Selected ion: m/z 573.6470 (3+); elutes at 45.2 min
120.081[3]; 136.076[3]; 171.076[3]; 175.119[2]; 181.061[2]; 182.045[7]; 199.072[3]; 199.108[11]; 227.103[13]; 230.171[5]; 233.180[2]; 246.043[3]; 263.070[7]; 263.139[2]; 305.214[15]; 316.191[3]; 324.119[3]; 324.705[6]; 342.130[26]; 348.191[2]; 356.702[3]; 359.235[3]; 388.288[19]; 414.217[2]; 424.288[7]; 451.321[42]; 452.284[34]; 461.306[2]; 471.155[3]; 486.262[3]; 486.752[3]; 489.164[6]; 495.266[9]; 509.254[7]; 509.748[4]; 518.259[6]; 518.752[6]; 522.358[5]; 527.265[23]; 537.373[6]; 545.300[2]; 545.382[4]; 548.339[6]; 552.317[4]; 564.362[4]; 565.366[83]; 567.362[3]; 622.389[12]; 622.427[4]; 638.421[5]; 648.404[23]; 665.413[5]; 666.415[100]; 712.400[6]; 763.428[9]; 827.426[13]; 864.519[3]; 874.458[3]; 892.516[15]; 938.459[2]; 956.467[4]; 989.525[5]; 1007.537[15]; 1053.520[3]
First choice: (+304.21)-FITPEDM(+15.99)NK(+304.21) 99%
Modified residues: a TMTpro tag on the N-terminus, oxidation on M7 and a TMTpro tag on K9 | Chemical formula: C64[13C]14H125N13[15N]4O23S | Calculated mass: 1717.9206 Da | Mass error: -0.8 ppm | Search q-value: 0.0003 | From protein: Heat shock 70 kDa protein 4L (Hspa4l, P48722) | Observed mass: 1717.919 Da | Stretches of unproven order: M7-N8
Assigned peaks: immonium F at 120.08, int(TP) at 199.11, int(PE) at 227.10, int(DM(+15.99)) at 263.07, whole tag at 305.21, int(PED-H2O) at 324.12, y3-CH4SO++ at 324.71, int(PED) at 342.13, y3-NH3++ at 348.19, y3++ at 356.70, y4++ at 414.22, a1 at 424.29, y1 at 451.32, b1 at 452.28, int(PEDM(+15.99)) at 489.16, y6-CH4SO++ at 495.27, y6-H2O++ at 518.26, y6-NH3++ at 518.75, y6++ at 527.27, a2 at 537.37, y2-NH3 at 548.34, precursor-CH4SO+++ at 552.32, b2 at 565.37, a3 at 638.42, b3-H2O at 648.40, b3 at 666.42, y3 at 712.40, y4-CH4SO at 763.43, y4 at 827.43, a5 at 864.52, b5 at 892.52, y5-H2O at 938.46, y5 at 956.47, b6-H2O at 989.53, b6 at 1007.54, y6 at 1053.52

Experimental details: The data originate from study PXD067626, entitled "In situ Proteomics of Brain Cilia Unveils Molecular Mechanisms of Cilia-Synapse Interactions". This one is from Mus musculus. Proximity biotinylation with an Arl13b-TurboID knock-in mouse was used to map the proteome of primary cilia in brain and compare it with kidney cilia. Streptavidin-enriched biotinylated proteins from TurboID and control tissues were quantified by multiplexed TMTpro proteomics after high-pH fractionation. Conditions of this sample: extract: streptavidin-enriched biotinylated proteins; fraction: fraction 7. For digestion, trypsin was used. Fragmentation type: HCD.